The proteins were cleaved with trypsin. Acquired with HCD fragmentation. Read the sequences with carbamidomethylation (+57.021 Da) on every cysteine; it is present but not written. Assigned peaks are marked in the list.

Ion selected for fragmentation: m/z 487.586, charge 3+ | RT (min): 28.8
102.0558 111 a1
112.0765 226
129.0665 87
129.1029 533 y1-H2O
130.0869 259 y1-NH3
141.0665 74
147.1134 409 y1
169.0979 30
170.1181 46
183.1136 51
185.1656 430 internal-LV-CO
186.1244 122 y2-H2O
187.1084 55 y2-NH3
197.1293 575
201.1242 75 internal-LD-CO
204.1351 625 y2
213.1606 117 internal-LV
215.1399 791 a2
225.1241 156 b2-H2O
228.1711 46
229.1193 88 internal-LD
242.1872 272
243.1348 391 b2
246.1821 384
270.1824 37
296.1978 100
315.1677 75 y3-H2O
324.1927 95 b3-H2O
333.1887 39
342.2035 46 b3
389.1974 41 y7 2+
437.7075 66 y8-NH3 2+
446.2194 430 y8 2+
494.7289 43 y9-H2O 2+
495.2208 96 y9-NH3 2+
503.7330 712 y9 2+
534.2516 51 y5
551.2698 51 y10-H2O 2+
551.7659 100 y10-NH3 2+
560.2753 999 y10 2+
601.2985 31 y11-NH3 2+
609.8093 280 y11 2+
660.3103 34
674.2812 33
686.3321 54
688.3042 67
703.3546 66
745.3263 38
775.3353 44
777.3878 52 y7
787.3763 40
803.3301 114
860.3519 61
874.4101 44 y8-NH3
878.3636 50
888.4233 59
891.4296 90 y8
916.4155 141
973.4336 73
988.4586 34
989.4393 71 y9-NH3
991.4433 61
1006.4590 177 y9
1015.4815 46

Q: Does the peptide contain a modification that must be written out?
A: No modifications to list.

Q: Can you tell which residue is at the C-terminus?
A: Lysine, i.e. K.

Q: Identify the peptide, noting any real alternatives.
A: ELVLDNSRSNEGK (near certain, 99%)